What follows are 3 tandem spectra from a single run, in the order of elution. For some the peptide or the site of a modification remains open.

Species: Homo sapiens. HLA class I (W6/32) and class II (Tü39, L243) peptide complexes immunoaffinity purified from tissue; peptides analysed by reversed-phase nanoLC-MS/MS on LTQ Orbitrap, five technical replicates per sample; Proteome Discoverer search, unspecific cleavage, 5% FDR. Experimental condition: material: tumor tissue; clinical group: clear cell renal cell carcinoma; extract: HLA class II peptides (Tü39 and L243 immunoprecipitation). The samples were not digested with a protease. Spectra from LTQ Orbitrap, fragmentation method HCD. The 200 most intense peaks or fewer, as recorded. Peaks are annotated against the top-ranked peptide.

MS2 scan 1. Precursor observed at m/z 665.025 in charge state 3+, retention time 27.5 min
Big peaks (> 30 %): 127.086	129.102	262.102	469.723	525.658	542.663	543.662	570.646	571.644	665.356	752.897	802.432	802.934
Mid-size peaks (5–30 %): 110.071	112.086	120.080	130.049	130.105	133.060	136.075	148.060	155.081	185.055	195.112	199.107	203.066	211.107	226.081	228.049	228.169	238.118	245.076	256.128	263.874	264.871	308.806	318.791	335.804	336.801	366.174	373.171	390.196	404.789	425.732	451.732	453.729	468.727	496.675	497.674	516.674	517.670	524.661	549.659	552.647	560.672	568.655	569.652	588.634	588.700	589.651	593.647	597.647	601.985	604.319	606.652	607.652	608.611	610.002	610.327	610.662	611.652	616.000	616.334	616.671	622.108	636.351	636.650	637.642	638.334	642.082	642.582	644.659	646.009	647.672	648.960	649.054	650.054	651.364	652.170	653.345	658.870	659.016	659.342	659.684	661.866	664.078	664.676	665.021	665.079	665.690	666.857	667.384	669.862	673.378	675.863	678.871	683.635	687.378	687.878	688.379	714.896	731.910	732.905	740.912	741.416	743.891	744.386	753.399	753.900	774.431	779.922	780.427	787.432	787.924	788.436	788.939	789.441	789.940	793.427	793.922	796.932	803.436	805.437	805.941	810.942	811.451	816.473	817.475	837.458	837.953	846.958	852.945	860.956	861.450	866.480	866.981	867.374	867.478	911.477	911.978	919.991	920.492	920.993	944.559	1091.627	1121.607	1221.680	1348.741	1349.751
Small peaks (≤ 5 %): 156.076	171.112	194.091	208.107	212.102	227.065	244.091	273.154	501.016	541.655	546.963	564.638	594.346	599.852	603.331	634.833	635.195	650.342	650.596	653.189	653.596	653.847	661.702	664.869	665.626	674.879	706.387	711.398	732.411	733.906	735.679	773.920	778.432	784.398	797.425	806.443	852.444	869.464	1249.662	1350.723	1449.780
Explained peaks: 148.060 is y1 +E; 262.102 is y2 +N; 390.196 is y3 +K; 603.331 is y10²⁺; 667.384 is y11²⁺ +K; 740.912 is y12²⁺ +F; 805.437 is y13²⁺ +E; 869.464 is y14²⁺ +Q; 919.991 is y15²⁺ +T; 646.009 is y16³⁺ +P; 155.081 is b2 +GP; 256.128 is b3 +T; 687.378 is b12²⁺; 752.897 is b13²⁺ +M; 802.432 is b14²⁺ +V; 866.480 is b15²⁺ +K; 130.049 is y1-H2O; 244.091 is y2-H2O; 245.076 is y2-NH3; 373.171 is y3-NH3; 658.870 is y11-NH3²⁺; 731.910 is y12-H2O²⁺; 796.932 is y13-NH3²⁺; 860.956 is y14-NH3²⁺; 911.477 is y15-NH3²⁺; 238.118 is b3-H2O; 366.174 is b4-H2O; 678.871 is b12-NH3²⁺; 743.891 is b13-H2O²⁺; 793.427 is b14-H2O²⁺; 793.922 is b14-NH3²⁺; 127.086 is a2; 659.016 is parent-H2O³⁺; 659.342 is parent-NH3³⁺; 665.021 is parent³⁺; 112.086 is R-NH3 immonium; 120.080 is F immonium; 665.356 is parent³⁺ 13C; 665.690 is parent³⁺ 13C2; 687.878 is b12²⁺ 13C; 688.379 is b12²⁺ 13C2; 732.411 is y12-H2O²⁺ 13C; 741.416 is y12²⁺ 13C; 744.386 is b13-H2O²⁺ 13C; 753.399 is b13²⁺ 13C; 753.900 is b13²⁺ 13C2; 802.934 is b14²⁺ 13C; 803.436 is b14²⁺ 13C2; 805.941 is y13²⁺ 13C; 806.443 is y13²⁺ 13C2; 861.450 is y14-NH3²⁺ 13C; 866.981 is b15²⁺ 13C; 867.478 is b15²⁺ 13C2; 911.978 is y15-NH3²⁺ 13C; 920.492 is y15²⁺ 13C; 920.993 is y15²⁺ 13C2
Suggested sequence: GPTQEFKKRTTVMVKNE
Confidence in the match: confident
Bonds covered: 12 of 16; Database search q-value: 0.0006

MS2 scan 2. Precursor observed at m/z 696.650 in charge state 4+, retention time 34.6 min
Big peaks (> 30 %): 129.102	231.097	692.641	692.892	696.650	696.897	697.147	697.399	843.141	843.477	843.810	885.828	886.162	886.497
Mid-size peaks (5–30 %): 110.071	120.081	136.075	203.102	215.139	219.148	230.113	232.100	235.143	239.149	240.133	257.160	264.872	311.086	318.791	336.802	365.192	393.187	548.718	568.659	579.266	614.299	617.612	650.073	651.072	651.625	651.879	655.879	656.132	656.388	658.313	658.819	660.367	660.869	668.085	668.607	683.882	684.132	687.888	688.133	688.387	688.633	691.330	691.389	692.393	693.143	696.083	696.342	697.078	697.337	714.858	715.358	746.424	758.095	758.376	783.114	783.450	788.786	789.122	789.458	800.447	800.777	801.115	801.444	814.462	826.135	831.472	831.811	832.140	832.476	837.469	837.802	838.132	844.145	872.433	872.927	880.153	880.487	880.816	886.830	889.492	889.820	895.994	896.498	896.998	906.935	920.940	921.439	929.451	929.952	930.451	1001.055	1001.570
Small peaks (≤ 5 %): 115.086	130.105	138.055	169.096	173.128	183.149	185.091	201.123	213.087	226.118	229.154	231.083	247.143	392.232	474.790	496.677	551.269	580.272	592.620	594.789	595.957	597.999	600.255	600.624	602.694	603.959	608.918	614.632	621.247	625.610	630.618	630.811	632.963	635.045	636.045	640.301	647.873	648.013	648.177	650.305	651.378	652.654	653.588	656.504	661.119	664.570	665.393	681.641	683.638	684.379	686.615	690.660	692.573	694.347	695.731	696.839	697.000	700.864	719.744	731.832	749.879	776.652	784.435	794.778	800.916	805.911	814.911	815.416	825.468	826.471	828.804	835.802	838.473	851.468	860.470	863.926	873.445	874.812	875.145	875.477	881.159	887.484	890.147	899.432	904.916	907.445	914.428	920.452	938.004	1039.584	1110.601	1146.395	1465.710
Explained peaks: 851.468 is y7; 1110.601 is y9 +MK; 895.994 is y14²⁺; 1001.055 is y16²⁺ +PI; 719.744 is y17³⁺ +R; 800.447 is y19³⁺ +QN; 843.141 is y20³⁺ +K; 885.828 is y21³⁺ +Q; 257.160 is b2 +KQ; 392.232 is b6²⁺; 887.484 is y14-NH3²⁺; 239.149 is b2-H2O; 240.133 is b2-NH3; 120.081 is b2-H2O²⁺; 692.393 is parent-NH3⁴⁺; 696.650 is parent⁴⁺; 136.075 is Y immonium; 692.641 is parent-NH3⁴⁺ 13C; 692.892 is parent-NH3⁴⁺ 13C2; 693.143 is parent-NH3⁴⁺ 13C3; 696.897 is parent⁴⁺ 13C; 697.147 is parent⁴⁺ 13C2; 697.399 is parent⁴⁺ 13C3; 800.777 is y19³⁺ 13C; 801.115 is y19³⁺ 13C2; 801.444 is y19³⁺ 13C3; 843.477 is y20³⁺ 13C; 843.810 is y20³⁺ 13C2; 844.145 is y20³⁺ 13C3; 886.162 is y21³⁺ 13C; 886.497 is y21³⁺ 13C2; 886.830 is y21³⁺ 13C3; 896.498 is y14²⁺ 13C; 896.998 is y14²⁺ 13C2
Suggested sequence: KQKQNRPIPQWIRMKTGNKIRY
Confidence in the match: tentative

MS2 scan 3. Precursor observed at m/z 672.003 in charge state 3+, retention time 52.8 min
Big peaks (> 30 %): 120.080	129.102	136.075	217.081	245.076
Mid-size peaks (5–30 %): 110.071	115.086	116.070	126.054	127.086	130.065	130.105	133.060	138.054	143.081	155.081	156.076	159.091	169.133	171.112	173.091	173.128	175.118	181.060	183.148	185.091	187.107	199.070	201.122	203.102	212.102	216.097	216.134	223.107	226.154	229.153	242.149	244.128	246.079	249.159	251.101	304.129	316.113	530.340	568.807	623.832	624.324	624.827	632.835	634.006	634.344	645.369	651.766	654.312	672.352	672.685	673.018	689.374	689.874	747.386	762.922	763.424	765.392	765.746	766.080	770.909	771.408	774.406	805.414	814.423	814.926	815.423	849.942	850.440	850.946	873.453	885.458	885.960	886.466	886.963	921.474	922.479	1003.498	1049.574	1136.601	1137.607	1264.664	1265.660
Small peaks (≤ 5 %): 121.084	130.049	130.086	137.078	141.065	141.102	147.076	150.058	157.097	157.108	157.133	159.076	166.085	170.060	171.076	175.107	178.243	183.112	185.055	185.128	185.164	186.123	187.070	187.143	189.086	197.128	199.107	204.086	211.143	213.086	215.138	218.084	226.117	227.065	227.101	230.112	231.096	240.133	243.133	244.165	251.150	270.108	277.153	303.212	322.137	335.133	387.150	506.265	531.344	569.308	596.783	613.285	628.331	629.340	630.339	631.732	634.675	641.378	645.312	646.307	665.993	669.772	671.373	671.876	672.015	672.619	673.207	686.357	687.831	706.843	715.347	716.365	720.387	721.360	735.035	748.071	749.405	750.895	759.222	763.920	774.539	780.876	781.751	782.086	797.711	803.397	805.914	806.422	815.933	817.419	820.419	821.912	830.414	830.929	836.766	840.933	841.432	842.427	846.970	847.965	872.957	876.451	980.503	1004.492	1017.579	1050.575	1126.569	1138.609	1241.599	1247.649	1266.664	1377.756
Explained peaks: 175.118 is y1 +R; 303.212 is y2 +K; 530.340 is y4 +LN; 645.369 is y5 +D; 774.406 is y6 +E; 921.474 is y7 +F; 1049.574 is y8 +K; 1136.601 is y9 +S; 568.807 is y9²⁺; 1264.664 is y10 +Q; 632.835 is y10²⁺; 1377.756 is y11 +I; 689.374 is y11²⁺; 770.909 is y12²⁺ +Y; 814.423 is y13²⁺ +S; 849.942 is y14²⁺ +A; 885.458 is y15²⁺ +A; 245.076 is b2 +DE; 316.113 is b3 +A; 387.150 is b4 +A; 157.108 is y1-H2O; 628.331 is y5-NH3; 1247.649 is y10-NH3; 623.832 is y10-H2O²⁺; 624.324 is y10-NH3²⁺; 805.414 is y13-H2O²⁺; 840.933 is y14-H2O²⁺; 841.432 is y14-NH3²⁺; 876.451 is y15-H2O²⁺; 227.065 is b2-H2O; 217.081 is a2; 665.993 is parent-H2O³⁺; 115.086 is int(AA-CO); 141.065 is int(AS-H2O); 143.081 is int(AA); 159.076 is int(AS); 212.102 is int(AAS-H2O); 216.097 is int(QS); 216.134 is int(SK); 223.107 is int(SY-CO); 230.112 is int(AAS); 242.149 is int(IQ); 249.159 is int(YI-CO); 251.101 is int(SY); 277.153 is int(YI); 304.129 is int(ASY-H2O); 322.137 is int(ASY); 120.080 is F immonium; 136.075 is Y immonium; 121.084 is F immonium 13C; 137.078 is Y immonium 13C; 218.084 is a2 13C; 246.079 is b2 13C; 531.344 is y4 13C; 569.308 is y9²⁺ 13C; 624.827 is y10-NH3²⁺ 13C; 689.874 is y11²⁺ 13C; 771.408 is y12²⁺ 13C; 805.914 is y13-H2O²⁺ 13C; 806.422 is y13-H2O²⁺ 13C2; 814.926 is y13²⁺ 13C; 815.423 is y13²⁺ 13C2; 850.440 is y14²⁺ 13C; 850.946 is y14²⁺ 13C2; 885.960 is y15²⁺ 13C; 886.466 is y15²⁺ 13C2; 886.963 is y15²⁺ 13C3; 922.479 is y7 13C; 1050.575 is y8 13C; 1137.607 is y9 13C; 1138.609 is y9 13C2; 1265.660 is y10 13C; 1266.664 is y10 13C2
Suggested sequence: DEAASYIQSKFEDLNKR
Confidence in the match: confident
Bonds covered: 14 of 16; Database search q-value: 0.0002